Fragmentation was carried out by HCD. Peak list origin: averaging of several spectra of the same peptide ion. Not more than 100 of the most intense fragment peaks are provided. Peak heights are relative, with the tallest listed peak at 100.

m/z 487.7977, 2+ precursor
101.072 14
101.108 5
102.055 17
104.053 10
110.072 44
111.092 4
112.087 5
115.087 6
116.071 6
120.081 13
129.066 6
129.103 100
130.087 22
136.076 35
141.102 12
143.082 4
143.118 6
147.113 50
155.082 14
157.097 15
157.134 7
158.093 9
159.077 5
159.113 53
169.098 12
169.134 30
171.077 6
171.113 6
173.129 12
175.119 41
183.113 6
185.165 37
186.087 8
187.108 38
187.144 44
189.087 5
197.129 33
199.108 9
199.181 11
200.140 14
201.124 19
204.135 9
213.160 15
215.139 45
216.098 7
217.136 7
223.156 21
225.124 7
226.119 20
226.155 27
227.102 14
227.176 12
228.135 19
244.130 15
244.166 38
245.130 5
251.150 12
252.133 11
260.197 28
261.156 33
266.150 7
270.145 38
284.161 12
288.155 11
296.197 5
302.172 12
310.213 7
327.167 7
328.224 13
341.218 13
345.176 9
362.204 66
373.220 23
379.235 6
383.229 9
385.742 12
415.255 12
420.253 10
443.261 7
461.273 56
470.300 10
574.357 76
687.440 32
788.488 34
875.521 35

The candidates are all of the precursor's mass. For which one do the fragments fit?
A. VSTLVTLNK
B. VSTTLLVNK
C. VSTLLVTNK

Option: C; peptide: VSTLLVTNK.

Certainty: confident, 99%
Ions assigned: 101.11 [immonium K], 129.10 [y1-H2O], 130.09 [y1-NH3], 147.11 [y1], 159.11 [a2], 169.10 [b2-H2O], 187.11 [b2], 244.13 [y2-NH3], 245.13 [y2-NH3 isotope], 261.16 [y2], 270.15 [b3-H2O], 284.16 [internal-STL-H2O], 288.16 [b3], 302.17 [internal-STL], 310.21 [internal-TLL-H2O], 328.22 [internal-TLL], 345.18 [y3-NH3], 362.20 [y3], 383.23 [b4-H2O], 385.74 [y7-H2O 2+], 415.26 [internal-STLL], 443.26 [y4-H2O], 461.27 [y4], 574.36 [y5], 687.44 [y6], 788.49 [y7], 875.52 [y8]